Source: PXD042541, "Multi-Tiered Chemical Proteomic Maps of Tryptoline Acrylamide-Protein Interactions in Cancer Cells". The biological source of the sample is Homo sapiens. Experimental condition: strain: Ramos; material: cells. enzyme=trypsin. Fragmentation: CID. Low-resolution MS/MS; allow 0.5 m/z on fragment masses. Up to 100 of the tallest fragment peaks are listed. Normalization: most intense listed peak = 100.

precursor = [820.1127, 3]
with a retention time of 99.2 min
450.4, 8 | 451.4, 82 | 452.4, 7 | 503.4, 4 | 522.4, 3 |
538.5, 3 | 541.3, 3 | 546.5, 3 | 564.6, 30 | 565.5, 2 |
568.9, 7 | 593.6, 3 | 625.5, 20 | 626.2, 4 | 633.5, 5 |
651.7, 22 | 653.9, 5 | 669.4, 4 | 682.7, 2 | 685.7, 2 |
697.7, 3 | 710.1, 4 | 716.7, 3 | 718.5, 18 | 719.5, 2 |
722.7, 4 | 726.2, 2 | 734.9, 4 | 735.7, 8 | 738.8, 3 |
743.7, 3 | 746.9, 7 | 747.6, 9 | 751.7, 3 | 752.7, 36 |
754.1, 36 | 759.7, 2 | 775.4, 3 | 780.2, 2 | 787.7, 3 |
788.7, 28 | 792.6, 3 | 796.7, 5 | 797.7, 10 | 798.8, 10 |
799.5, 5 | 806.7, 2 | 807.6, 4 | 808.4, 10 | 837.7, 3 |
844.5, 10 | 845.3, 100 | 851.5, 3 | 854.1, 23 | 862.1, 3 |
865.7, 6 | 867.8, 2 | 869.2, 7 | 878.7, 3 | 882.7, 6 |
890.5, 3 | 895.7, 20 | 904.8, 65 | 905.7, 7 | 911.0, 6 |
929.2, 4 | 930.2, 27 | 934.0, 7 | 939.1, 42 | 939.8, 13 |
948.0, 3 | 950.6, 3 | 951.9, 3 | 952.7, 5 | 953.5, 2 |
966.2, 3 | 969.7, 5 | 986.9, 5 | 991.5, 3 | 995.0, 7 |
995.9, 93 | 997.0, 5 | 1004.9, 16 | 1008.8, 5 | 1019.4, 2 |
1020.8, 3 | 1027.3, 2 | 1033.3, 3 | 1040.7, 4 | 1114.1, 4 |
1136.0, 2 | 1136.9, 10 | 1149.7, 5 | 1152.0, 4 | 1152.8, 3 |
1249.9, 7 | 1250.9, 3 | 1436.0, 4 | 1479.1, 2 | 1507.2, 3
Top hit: (+304.21)-M(+15.99)GC(+57.02)PELQIGEASITSLK(+304.21) [firm, 99%]
Formula: C93[13C]14H182N22[15N]4O34S2
Calculated mass: 2457.3104 Da
Precursor error: +2.4 ppm
Intensity explained: 64%
Cleavages seen: 11 of 16
Protein match: Transmembrane protein 209 (TMEM209, Q96SK2)
Position in protein: 365-381
Protein's organism: Homo sapiens
Order taken from the database: M1-C3, P4-L6, G9-E10
Peak assignments:
* 451.4 = y1
* 564.6 = y2
* 651.7 = y3
* 752.7 = y4
* 865.7 = y5
* 952.7 = y6
* 726.2 = y11 2+
* 669.4 = b3
* 1008.8 = b6
* 1136.9 = b7
* 1249.9 = b8
* 625.5 = b8 2+
* 1436.0 = b10
* 718.5 = b10 2+
* 754.1 = b11 2+
* 797.7 = b12 2+
* 854.1 = b13 2+
* 904.8 = b14 2+
* 735.7 = y4-NH3
* 788.7 = b12-H2O 2+
* 845.3 = b13-H2O 2+
* 939.1 = b15-H2O 2+
* 995.9 = b16-H2O 2+
* 565.5 = y2 iso1
* 953.5 = y6 iso1
* 1250.9 = b8 iso1